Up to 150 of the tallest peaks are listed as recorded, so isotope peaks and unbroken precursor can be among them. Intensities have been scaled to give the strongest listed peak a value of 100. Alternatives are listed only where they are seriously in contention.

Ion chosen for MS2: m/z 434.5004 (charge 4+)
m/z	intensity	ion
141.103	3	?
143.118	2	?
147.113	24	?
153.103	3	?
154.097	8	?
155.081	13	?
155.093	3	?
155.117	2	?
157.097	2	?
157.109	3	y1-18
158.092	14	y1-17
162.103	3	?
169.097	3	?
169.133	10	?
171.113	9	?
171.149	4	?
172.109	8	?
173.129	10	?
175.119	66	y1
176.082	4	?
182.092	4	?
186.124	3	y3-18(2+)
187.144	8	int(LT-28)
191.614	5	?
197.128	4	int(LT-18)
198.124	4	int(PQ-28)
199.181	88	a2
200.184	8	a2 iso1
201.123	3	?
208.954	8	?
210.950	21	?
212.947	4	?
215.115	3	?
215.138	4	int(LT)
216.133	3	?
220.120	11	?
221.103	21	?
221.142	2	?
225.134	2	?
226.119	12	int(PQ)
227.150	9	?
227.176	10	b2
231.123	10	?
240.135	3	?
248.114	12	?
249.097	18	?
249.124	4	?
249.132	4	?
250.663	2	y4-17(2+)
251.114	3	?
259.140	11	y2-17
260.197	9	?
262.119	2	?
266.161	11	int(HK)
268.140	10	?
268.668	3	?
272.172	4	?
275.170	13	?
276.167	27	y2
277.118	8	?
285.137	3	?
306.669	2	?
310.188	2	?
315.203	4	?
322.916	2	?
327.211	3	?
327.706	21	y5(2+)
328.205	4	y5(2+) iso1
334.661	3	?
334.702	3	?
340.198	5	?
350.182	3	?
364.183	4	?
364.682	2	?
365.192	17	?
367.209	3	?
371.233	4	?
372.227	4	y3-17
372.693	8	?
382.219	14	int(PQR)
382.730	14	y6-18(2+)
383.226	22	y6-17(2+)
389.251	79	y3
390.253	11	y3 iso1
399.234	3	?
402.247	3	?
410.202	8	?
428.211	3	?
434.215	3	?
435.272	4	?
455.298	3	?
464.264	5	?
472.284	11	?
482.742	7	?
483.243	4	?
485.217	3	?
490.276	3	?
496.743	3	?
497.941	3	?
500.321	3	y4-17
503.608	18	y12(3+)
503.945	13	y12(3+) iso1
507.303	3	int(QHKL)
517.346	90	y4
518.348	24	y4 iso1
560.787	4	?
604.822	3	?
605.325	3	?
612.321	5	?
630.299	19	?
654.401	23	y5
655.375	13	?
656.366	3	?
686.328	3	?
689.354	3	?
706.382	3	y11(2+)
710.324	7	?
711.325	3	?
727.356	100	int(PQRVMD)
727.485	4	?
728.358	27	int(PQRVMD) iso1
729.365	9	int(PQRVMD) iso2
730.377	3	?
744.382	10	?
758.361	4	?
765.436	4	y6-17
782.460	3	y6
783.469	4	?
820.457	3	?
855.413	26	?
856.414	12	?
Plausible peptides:
#1 LIPQRVMDQHKLTR (prob. 0.99)
Modifications: none
Calculated mass: 1733.9723 Da
Intensity explained: 57%
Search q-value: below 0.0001
Source protein: Ezrin (EZR, F7BPT4)
Residues: 230-243
Species: Equus caballus

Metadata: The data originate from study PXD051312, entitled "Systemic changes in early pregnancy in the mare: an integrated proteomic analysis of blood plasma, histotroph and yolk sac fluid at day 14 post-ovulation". Organism(s): Equus caballus. The study examines systemic proteome changes in early equine pregnancy by comparing blood plasma from pregnant and non-pregnant Thoroughbred mares at day 14 after ovulation. Plasma results were aligned with proteomes of uterine fluid (histotroph) and conceptus yolk sac fluid from 14-day pregnant mares. Protein cleavage by trypsin. Dissociation method: HCD.